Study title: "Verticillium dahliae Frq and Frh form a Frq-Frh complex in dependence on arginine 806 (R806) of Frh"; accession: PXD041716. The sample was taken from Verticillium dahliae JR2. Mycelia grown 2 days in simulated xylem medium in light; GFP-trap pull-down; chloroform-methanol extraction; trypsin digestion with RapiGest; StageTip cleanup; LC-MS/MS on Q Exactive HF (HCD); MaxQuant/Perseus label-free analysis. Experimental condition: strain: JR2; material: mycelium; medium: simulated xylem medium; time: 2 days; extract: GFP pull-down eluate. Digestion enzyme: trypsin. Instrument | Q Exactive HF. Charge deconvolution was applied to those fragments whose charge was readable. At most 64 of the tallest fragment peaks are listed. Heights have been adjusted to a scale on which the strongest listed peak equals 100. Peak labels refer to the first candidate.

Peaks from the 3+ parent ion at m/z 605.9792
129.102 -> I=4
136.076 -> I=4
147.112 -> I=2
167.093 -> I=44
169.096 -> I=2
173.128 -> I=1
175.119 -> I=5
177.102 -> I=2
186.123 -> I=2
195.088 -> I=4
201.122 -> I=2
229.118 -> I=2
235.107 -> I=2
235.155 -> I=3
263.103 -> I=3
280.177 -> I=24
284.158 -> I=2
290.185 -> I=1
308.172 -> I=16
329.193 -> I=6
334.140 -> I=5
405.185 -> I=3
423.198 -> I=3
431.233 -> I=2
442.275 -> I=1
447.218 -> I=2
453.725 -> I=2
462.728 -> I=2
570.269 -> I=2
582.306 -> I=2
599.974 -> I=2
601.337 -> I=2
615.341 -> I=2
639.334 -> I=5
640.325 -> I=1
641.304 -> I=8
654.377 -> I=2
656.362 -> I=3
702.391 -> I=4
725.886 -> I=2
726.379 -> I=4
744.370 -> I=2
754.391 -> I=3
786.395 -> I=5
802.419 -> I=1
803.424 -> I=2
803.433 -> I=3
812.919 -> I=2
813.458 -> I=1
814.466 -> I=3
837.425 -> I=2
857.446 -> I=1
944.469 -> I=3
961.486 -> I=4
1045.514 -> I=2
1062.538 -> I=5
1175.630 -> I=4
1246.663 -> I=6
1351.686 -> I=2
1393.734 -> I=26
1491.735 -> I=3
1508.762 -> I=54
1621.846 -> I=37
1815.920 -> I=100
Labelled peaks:
y(1): 175.12
y(3): 329.19
y(7): 656.36
y(8): 803.42
y(11): 1062.54
y(12): 1175.63
y(13): 1246.66
y(14): 1393.73
y(15): 1508.76
y(16): 1621.85
b(2): 308.17
b(3): 423.20
b(4): 570.27
b(5): 641.30
b(6): 754.39
b(14)++: 744.37
y(6)-NH3: 582.31
y(7)-NH3: 639.33
y(8)-NH3: 786.40
y(9)-NH3: 857.45
y(10)-NH3: 944.47
y(11)-NH3: 1045.51
y(15)-NH3: 1491.74
y(16)-H2O++: 802.42
b(3)-H2O: 405.19
b(7)-H2O: 837.43
b(8)-H2O++: 462.73
a(1): 167.09
a(2): 280.18
precursor-H2O+++: 599.97
precursor: 1815.92
int(ID-CO): 201.12
int(ID): 229.12
int(DF-CO): 235.11
int(DF): 263.10
int(DFA): 334.14
Best candidate: H(+57.02)IDFALTSAFGGGRPGR
Confidence: 45%
Close rivals: (+57.02)-HIDFALTSAFGGGRPGR 40%
Protein match: Uncharacterized protein (BJF96_g8704, A0A2J8BT39)
Protein positions: 153-169
Precursor neutral mass: 1814.916 Da